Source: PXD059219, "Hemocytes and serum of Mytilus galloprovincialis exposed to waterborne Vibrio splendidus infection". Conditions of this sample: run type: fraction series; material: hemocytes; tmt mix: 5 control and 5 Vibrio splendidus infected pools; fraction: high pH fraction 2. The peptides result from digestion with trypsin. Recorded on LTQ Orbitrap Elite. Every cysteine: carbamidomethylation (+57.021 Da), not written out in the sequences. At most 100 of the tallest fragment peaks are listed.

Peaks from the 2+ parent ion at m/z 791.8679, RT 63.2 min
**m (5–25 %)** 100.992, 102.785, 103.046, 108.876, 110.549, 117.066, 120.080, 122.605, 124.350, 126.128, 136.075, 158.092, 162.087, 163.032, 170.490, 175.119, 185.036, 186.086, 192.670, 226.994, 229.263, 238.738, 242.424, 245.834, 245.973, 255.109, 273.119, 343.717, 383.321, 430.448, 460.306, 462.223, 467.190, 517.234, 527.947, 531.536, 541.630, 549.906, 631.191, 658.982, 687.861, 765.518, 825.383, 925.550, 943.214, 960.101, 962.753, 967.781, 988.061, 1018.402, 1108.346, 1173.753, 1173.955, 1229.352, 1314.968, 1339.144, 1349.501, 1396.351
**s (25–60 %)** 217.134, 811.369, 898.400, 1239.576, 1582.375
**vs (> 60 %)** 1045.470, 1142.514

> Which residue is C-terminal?
The residue is arginine (R).

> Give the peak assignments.
175.12 = y1 +R, 811.37 = y9, 898.40 = y10 +S, 1045.47 = y11 +F, 1142.51 = y12 +P, 1239.58 = y13 +P, 186.09 = b2 +QG, 273.12 = b3 +S, 517.23 = y6-NH3, 255.11 = b3-H2O, 158.09 = a2, 120.08 = imm F, 136.08 = imm Y

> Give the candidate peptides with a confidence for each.
QGSAPPFSGGYAGGSSR, probability 99%

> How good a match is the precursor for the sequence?
The calculated m/z equals 791.8659; accordingly, the error equals +2.6 ppm.

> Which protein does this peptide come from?
RNA helicase (MGAL_10B055358, A0A8B6C6W9), residues 205 to 221.